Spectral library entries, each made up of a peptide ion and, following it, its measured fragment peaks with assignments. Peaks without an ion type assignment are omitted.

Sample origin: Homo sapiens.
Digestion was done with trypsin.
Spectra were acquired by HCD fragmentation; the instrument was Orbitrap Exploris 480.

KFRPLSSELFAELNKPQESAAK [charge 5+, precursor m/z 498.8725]
(120.081,999) "immonium F"
(129.102,402) "y1-H2O"
(130.086,64) "y1-NH3"
(147.113,100) "y1"
(173.092,58) "int. AE-CO"
(191.118,61) "int. FA-CO"
(200.138,29) "y2-H2O"
(201.087,75) "int. AE"
(218.150,46) "y2"
(219.112,31) "int. FA"
(226.118,118) "int. PQ"
(228.134,55) "int. LN"
(243.145,54) "int. NK"
(376.217,41) "y4"
(429.742,31) "y8 2+"
(464.257,43) "b8-H2O 2+"
(464.751,46) "b8-NH3 2+"
(473.260,232) "b8 2+"
(486.758,70) "y9 2+"
(520.796,33) "b9-H2O 2+"
(521.298,36) "b9-H2O 2+ M+1"
(529.803,257) "b9 2+"
(543.301,103) "y10 2+"
(598.817,76) "y11-H2O 2+"
(603.338,71) "b10 2+"
(607.822,100) "y11 2+"
(643.341,109) "y12 2+"
(730.371,389) "y7"
(858.468,42) "y8"
(945.513,154) "b8"
(972.517,42) "y9"
(1058.601,52) "b9"
Estimated probability: 0.99

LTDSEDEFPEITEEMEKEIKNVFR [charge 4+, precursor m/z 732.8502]
(120.081,863) "immonium F"
(175.120,144) "y1"
(185.055,44) "int. DS-H2O"
(187.144,325) "a2"
(189.087,82) "int. TD-CO"
(197.129,86) "b2-H2O"
(199.072,64) "int. TD-H2O"
(199.107,140) "int. PE-CO"
(203.067,53) "int. DS"
(215.139,204) "b2"
(217.081,146) "int. TD"
(227.068,46) "int. ED-H2O"
(227.102,363) "int. PE"
(231.097,44) "int. TE"
(245.077,140) "int. ED"
(277.119,47) "int. EF"
(312.154,52) "b3-H2O"
(314.099,74) "int. DSE-H2O"
(322.188,54) "y2"
(332.109,94) "int. DSE"
(340.186,97) "int. PEI"
(360.143,39) "int. TEE"
(392.144,48) "int. DEF"
(447.134,60) "int. DSED"
(461.152,58) "int. SEDE"
(535.298,150) "y4"
(581.835,43) "y9 2+"
(647.351,63) "y10 2+"
(661.272,61) "b6"
(663.394,149) "y5"
(664.677,226) "y16 3+"
(711.871,126) "y11 2+"
(767.382,65) "y12-H2O 2+"
(772.308,70) "b7-H2O"
(776.473,101) "y6"
(790.313,81) "b7"
(826.917,504) "y13 2+"
(874.450,67) "y14-H2O 2+"
(883.457,306) "y14 2+"
(905.523,163) "y7"
(919.376,65) "b8-H2O"
(938.971,70) "y15-H2O 2+"
(947.986,242) "y15 2+"
(987.504,60) "y16-H2O 2+"
(988.005,88) "y16-NH3 2+"
(996.509,999) "y16 2+"
(1033.614,137) "y8"
(1070.054,209) "y17 2+"
(1134.566,85) "y18 2+"
(1162.656,125) "y9"
(1192.078,72) "y19 2+"
(1192.576,115) "y19 2+ M+1"
(1293.689,77) "y10"
(1422.737,76) "y11"
(1551.781,54) "y12"
(1652.832,96) "y13"
Estimated probability: 0.99

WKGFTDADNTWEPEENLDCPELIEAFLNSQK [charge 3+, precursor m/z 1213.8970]
(120.081,131) "immonium F"
(129.103,347) "y1-H2O"
(130.085,63) "y1-NH3"
(147.113,120) "y1"
(159.092,632) "immonium W"
(199.108,295) "int. EP-CO"
(200.139,84) "int. NL-CO"
(216.098,98) "int. NT"
(227.103,779) "int. EP"
(228.134,108) "int. NL"
(244.092,85) "int. EN"
(258.144,78) "y2-NH3"
(259.092,67) "int. EE"
(275.172,77) "y2"
(288.136,66) "int. TW"
(298.155,198) "b2-NH3"
(315.182,110) "b2"
(316.129,66) "int. WE"
(338.137,70) "int. EPE-H2O"
(340.188,284) "int. PEL"
(356.146,456) "int. EPE"
(362.204,273) "y3"
(453.268,88) "int. PELI"
(459.221,91) "y4-NH3"
(470.188,451) "int. PEEN"
(476.247,439) "y4"
(583.272,291) "int. PEENL"
(589.332,411) "y5"
(620.319,77) "b5"
(694.878,134) "y12 2+"
(698.300,482) "int. PEENLD"
(719.378,57) "y6-NH3"
(735.343,141) "b6"
(736.401,516) "y6"
(790.407,63) "y7-NH3"
(806.387,92) "b7"
(807.438,620) "y7"
(918.472,100) "y8-H2O"
(921.412,175) "b8"
(936.480,939) "y8"
(1017.455,81) "b17 2+"
(1035.454,145) "b9"
(1049.565,651) "y9"
(1086.522,141) "y19-NH3 2+"
(1095.035,196) "y19 2+"
(1118.484,108) "b10-H2O"
(1119.472,132) "b10-NH3"
(1136.503,276) "b10"
(1162.649,327) "y10"
(1291.689,151) "y11"
(1294.580,58) "a11"
(1304.577,98) "b11-H2O"
(1305.559,99) "b11-NH3"
(1322.580,304) "b11"
(1371.725,91) "y12-NH3"
(1388.746,999) "y12"
(1433.617,139) "b12-H2O"
(1434.609,205) "b12-NH3"
(1451.627,983) "b12"
(1491.753,424) "y13"
(1589.758,67) "y14-NH3"
(1606.782,506) "y14"
(1719.863,117) "y15"
(1833.914,92) "y16"
Estimated probability: 0.99

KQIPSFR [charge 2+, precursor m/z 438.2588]
(120.081,149) "immonium F"
(129.114,72) "immonium R"
(158.093,62) "y1-NH3"
(175.119,420) "y1"
(239.151,171) "b2-H2O"
(240.134,215) "b2-NH3"
(257.161,113) "b2"
(353.218,46) "b3-NH3"
(370.246,91) "b3"
(429.743,61) "precursor-NH3 2+"
(489.243,79) "y4-NH3"
(506.272,999) "y4"
(602.333,58) "y5-NH3"
(619.357,643) "y5"
(730.390,129) "y6-NH3"
(747.414,561) "y6"
Estimated probability: 0.99

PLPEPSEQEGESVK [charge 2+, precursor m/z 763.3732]
(129.102,132) "y1-H2O"
(130.086,47) "y1-NH3"
(147.113,92) "y1"
(157.097,33) "int. PS-CO"
(169.060,23) "int. EG-H2O"
(183.149,488) "a2"
(185.091,39) "int. PS"
(187.071,46) "int. EG"
(199.108,334) "int. PE-CO"
(211.144,227) "b2"
(217.082,20) "int. SE"
(227.103,460) "int. PE"
(246.182,14) "y2"
(258.107,13) "int. EQ"
(296.124,16) "int. EPS-H2O"
(308.197,19) "b3"
(314.135,19) "int. EPS"
(324.152,14) "int. PEP"
(333.213,40) "y3"
(340.187,22) "int. LPE"
(409.242,14) "a4"
(437.238,32) "b4"
(442.192,21) "int. PSEQ"
(519.276,82) "y5"
(536.247,23) "y10-H2O 2+"
(545.255,629) "y10 2+"
(648.319,66) "y6"
(649.298,44) "y12-H2O 2+"
(658.303,183) "y12 2+"
(714.847,52) "y13 2+"
(750.360,46) "b7"
(759.351,22) "y7-NH3"
(776.375,73) "y7"
(905.415,68) "y8"
(992.451,119) "y9"
(1071.493,54) "y10-H2O"
(1072.480,24) "y10-NH3"
(1089.505,999) "y10"
(1200.533,28) "y11-H2O"
(1218.541,77) "y11"
(1297.589,22) "y12-H2O"
(1315.598,434) "y12"
Estimated probability: 0.99

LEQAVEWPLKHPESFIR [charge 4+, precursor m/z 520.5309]
(120.081,999) "immonium F"
(159.092,450) "immonium W"
(175.119,404) "y1"
(215.139,321) "a2"
(243.134,163) "b2"
(288.204,111) "y2"
(339.240,86) "int. PLK"
(371.191,49) "b3"
(374.703,146) "y6 2+"
(408.568,48) "y10 3+"
(408.903,55) "y10 3+ M+1"
(443.233,136) "y7 2+"
(476.298,46) "int. PLKH"
(507.277,91) "y8 2+"
(522.299,114) "y4"
(612.351,274) "y10 2+"
(651.341,96) "y5"
(705.388,111) "y11 2+"
(748.400,525) "y6"
(760.909,44) "y12-H2O 2+"
(769.905,51) "y12 2+"
(885.460,287) "y7"
(1013.566,58) "y8"
(1223.685,78) "y10"
Estimated probability: 0.99